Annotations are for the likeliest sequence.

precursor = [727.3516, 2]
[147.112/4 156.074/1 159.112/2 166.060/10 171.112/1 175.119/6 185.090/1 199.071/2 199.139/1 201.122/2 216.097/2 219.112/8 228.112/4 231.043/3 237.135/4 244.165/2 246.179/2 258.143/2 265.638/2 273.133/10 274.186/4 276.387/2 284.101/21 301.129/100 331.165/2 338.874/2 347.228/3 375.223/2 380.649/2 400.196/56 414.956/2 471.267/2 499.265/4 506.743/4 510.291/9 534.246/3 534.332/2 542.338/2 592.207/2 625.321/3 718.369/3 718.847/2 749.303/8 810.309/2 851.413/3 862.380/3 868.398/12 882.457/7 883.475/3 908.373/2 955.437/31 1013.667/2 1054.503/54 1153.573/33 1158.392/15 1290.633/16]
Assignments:
y1	147.112
TV internal	201.122
SGA internal	216.097
HV internal	237.135
y2	246.179
a2	273.133
b2	301.129
y3	347.228
b3	400.196
a4	471.267
b4	499.265
y4	510.291
y5	625.321
precursor-NH3^2	718.847
y8	868.398
y9	955.437
y10	1054.503
y11	1153.573
y12	1290.633
Possible peptides:
- YHVVSGADDYTVK [0.99]
Mods: none
Elemental formula: C65H96N16O22
Error: +0.1 ppm
Intensity explained: 71%
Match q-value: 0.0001

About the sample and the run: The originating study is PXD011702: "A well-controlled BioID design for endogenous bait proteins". This one is from Homo sapiens. The study develops a BioID proximity-labelling design for endogenous p53 in which a T2A-BirA* module is knocked into the TP53 locus and a base editor converts T2A cleavage into a p53-BirA* fusion, giving isogenic control and bait populations. Endogenous-design samples are compared with forced overexpression of p53-BirA* and parental controls by label-free quantification after doxorubicin treatment, in biological triplicate. Recorded for this sample: strain: HCT116; material: cells; treatment: doxorubicin and biotin; dose: doxorubicin 1 µM; biotin 50 µM; time: 24 h; medium: McCoy's 5A with dialyzed FBS; extract: streptavidin enrichment of biotinylated proteins. Proteins were digested with trypsin. The mass spectrometer used for acquisition was Q Exactive. Note that fragments of known charge are reported as if singly charged.